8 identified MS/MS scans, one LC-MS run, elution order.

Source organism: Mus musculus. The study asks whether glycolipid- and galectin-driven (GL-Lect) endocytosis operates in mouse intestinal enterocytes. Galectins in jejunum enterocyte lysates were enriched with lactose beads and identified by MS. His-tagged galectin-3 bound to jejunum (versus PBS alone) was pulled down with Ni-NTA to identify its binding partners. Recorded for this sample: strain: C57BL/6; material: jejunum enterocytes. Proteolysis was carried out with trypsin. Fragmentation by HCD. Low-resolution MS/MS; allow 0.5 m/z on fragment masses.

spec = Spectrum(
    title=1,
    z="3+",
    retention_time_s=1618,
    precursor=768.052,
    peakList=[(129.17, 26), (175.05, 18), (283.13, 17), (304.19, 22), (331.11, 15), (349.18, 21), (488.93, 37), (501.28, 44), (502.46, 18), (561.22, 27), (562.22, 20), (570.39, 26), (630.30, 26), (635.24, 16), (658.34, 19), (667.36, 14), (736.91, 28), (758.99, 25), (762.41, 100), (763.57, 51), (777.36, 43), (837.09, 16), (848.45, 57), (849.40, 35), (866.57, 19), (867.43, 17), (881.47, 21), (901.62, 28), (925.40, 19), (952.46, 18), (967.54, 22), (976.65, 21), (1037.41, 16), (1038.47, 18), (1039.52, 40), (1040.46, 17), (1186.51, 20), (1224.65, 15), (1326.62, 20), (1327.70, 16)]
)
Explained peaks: 175.05 y1 +R, 501.28 y5, 630.30 y6 +E, 777.36 y7 +F, 848.45 y8 +A, 488.93 y9^2 +K, 570.39 b6, 667.36 b7 +P, 881.47 b9 +VD, 952.46 b10 +A, 1039.52 b11 +S, 1326.62 b14 +GTE, 837.09 b17^2 +KAF, 901.62 b18^2 +E, 976.65 y9 or b20-H2O^2, 762.41 parent-H2O^3, 502.46 y5 iso1, 849.40 y8 iso1, 1040.46 b11 iso1, 1327.70 b14 iso1
Best hit: GGARVEPVDASGTEKAFEPATGR
Match confidence: near certain, 99%
Close rivals: none found
Monoisotopic mass: 2301.1349 Da
Source protein: 4-trimethylaminobutyraldehyde dehydrogenase (Aldh9a1, Q9JLJ2)
Protein positions: 16-38

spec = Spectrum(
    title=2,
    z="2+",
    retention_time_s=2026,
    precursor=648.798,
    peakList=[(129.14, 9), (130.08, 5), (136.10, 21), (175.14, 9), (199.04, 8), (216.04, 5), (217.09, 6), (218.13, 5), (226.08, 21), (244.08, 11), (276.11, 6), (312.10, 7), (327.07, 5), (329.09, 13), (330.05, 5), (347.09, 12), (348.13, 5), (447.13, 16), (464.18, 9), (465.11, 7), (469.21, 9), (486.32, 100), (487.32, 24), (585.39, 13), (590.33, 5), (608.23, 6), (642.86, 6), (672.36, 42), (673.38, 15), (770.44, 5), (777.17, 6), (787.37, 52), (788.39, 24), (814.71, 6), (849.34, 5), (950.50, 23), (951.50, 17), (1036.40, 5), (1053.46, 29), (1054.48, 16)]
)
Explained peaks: 175.14 y1 +R, 276.11 y2 +T, 486.32 y4 +PI, 585.39 y5 +V, 672.36 y6 +S, 787.37 y7 +D, 950.50 y8 +Y, 1053.46 y9 +C, 244.08 b2 +EN, 347.09 b3 +C, 469.21 y4-NH3, 770.44 y7-NH3, 1036.40 y9-NH3, 226.08 b2-H2O, 329.09 b3-H2O, 608.23 b5-NH3, 216.04 a2, 136.10 Imm-Y, 487.32 y4 iso1, 673.38 y6 iso1, 788.39 y7 iso1, 951.50 y8 iso1, 1054.48 y9 iso1
Best hit: ENCYDSVPITR
Match confidence: very likely, 90%
Close rivals: none found
Source protein: Coronin-2A (Coro2a, Q8C0P5)
Protein positions: 23-33

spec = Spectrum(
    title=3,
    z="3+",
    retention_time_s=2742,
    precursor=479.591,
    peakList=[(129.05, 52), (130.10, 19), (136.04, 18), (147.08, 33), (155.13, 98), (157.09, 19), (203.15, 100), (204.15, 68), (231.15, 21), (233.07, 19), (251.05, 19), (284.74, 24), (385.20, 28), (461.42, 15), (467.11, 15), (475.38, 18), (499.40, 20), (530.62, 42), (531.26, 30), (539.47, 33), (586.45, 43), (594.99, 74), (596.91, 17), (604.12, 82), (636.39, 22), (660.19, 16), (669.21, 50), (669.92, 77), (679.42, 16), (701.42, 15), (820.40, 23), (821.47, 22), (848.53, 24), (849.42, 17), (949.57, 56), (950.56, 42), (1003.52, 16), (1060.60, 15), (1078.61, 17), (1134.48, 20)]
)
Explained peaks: 147.08 y1 +K, 204.15 y2 +G, 586.45 y5 +RLI, 701.42 y6 +D, 848.53 y7 +F, 949.57 y8 +T, 475.38 y8^2, 539.47 y9^2 +Q, 604.12 y10^2 +E, 669.21 y11^2 +M, 231.15 b2 +VM, 129.05 y1-H2O, 1060.60 y9-NH3, 594.99 y10-H2O^2, 203.15 a2, 849.42 y7 iso1, 950.56 y8 iso1
Best hit: VMEQTFDRLIGK
Match confidence: near certain, 99%
Close rivals: none found
Monoisotopic mass: 1435.7493 Da
Source protein: Arginase-2, mitochondrial (Arg2, O08691)
Protein positions: 230-241

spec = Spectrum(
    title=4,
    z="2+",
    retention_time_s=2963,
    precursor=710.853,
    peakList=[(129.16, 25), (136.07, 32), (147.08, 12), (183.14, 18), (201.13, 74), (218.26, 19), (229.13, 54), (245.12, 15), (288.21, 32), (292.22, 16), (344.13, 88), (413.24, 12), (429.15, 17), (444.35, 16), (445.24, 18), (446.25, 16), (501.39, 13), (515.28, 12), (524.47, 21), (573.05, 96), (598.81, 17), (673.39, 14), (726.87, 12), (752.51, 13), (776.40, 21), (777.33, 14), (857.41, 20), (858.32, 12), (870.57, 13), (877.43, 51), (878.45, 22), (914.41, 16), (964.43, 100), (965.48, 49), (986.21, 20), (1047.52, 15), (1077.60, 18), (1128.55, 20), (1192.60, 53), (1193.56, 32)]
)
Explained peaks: 147.08 y1 +K, 218.26 y2 +A, 444.35 y4 +LI, 673.39 y6 +ND, 776.40 y7 +C, 877.43 y8 +T, 964.43 y9 +S, 1077.60 y10 +L, 1192.60 y11 +D, 229.13 b2 +VE, 344.13 b3 +D, 129.16 y1-H2O, 201.13 a2, 429.15 a4, 878.45 y8 iso1, 965.48 y9 iso1, 1193.56 y11 iso1
Best hit: VEDLSTCNDLIAK
Match confidence: very likely, 90%
Close rivals: none found
Source protein: Oxysterol-binding protein 1 (Osbp, Q3B7Z2)
Protein positions: 216-228

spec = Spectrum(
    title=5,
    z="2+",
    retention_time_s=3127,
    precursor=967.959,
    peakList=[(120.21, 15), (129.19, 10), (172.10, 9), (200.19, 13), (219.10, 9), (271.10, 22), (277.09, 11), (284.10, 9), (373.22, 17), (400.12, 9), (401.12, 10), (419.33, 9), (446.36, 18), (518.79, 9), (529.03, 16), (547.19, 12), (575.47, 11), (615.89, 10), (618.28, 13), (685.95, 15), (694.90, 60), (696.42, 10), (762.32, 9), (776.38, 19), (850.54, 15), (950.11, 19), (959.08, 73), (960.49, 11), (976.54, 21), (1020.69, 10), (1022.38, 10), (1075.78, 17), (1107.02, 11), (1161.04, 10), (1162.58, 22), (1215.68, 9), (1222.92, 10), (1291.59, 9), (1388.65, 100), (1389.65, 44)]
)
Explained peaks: 618.28 y6, 776.38 y8 +GT, 976.54 y10 +SL, 1162.58 y12 +GE, 1291.59 y13 +E, 1388.65 y14 +P, 694.90 y14^2, 200.19 b2 +QA, 271.10 b3 +A, 547.19 b5 +FE, 685.95 y14-H2O^2, 400.12 b4-H2O, 401.12 b4-NH3, 172.10 a2, 959.08 parent-H2O^2, 120.21 Imm-F, 1389.65 y14 iso1
Best hit: QAAFEPEGESLGTGLSADR
Match confidence: very likely, 90%
Close rivals: none found
Monoisotopic mass: 1933.9017 Da
Source protein: Engulfment and cell motility protein 3 (Elmo3, Q8BYZ7)
Protein positions: 317-335

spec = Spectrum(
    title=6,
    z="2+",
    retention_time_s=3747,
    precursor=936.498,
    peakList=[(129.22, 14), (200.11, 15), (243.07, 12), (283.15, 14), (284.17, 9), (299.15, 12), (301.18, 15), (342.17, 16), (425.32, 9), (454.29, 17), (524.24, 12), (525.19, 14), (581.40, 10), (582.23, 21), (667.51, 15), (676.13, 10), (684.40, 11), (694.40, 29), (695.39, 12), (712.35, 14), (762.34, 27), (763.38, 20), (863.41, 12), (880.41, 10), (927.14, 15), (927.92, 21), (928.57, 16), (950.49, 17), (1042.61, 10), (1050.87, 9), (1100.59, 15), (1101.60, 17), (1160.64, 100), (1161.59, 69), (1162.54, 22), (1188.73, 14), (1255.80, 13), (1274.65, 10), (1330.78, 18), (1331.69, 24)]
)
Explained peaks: 762.34 y7, 863.41 y8 +T, 950.49 y9 +S, 1160.64 y11 +PI, 1330.78 y13 +GL, 200.11 b2 +QA, 301.18 b3 +T, 712.35 b8, 129.22 y1-H2O, 342.17 y3-H2O, 283.15 b3-H2O, 454.29 b5-NH3, 524.24 b6-H2O, 525.19 b6-NH3, 581.40 b7-H2O, 582.23 b7-NH3, 694.40 b8-H2O, 684.40 a8, 1161.59 y11 iso1
Best hit: QATLGAGLPISTPCTTVNK
Match confidence: very likely, 90%
Close rivals: none found
Source protein: Acetyl-CoA acetyltransferase, mitochondrial (Acat1, Q8QZT1)
Protein positions: 103-121

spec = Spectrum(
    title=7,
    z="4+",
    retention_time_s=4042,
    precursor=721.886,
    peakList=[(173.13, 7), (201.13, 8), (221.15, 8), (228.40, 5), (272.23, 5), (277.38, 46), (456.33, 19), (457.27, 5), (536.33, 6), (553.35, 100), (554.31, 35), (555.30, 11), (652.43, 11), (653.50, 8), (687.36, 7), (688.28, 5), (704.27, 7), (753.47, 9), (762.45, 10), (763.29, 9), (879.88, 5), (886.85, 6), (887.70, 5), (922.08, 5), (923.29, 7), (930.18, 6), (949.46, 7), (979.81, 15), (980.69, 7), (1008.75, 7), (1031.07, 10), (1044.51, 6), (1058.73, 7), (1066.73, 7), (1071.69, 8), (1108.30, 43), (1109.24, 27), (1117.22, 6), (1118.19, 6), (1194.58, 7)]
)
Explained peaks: 456.33 y4, 553.35 y5 +P, 277.38 y5^2, 652.43 y6 +V, 753.47 y7 +T, 201.13 b2 +VT, 762.45 b6, 1071.69 b9 +PVI, 922.08 b16^2, 979.81 b17^2 +D, 1031.07 b18^2 +C, 1066.73 b19^2 +A, 1117.22 b20^2 +T, 1108.30 b20-H2O^2, 173.13 a2, 457.27 y4 iso1, 554.31 y5 iso1
Best hit: VTLEYRPVIDKTLNEADCATVPPAIR
Match confidence: very likely, 90%
Close rivals: none found
Source protein: Succinate dehydrogenase [ubiquinone] flavoprotein subunit, mitochondrial (Sdha, Q8K2B3)
Protein positions: 637-662

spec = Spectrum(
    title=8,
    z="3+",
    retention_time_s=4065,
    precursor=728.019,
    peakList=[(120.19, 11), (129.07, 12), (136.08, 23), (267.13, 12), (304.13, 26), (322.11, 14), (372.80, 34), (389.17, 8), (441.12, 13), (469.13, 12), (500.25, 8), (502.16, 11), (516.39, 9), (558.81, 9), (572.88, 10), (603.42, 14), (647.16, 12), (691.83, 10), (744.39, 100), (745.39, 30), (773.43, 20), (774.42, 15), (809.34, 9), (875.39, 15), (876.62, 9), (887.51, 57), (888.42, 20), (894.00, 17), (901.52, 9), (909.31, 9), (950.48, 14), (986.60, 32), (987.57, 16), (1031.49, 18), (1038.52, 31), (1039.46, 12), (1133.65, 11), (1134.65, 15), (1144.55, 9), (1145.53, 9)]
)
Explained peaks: 500.25 y5, 744.39 y7 +PF, 372.80 y7^2, 875.39 y8 +M, 1038.52 y9 +Y, 1031.49 b9, 516.39 b9^2, 1144.55 b10 +I, 572.88 b10^2, 647.16 y17^3 or y6, 120.19 Imm-F, 136.08 Imm-Y, 745.39 y7 iso1, 1039.46 y9 iso1
Best hit: ENKGNIDPYIYMPFGNGPR
Match confidence: very likely, 90%
Close rivals: none found
Monoisotopic mass: 2181.0313 Da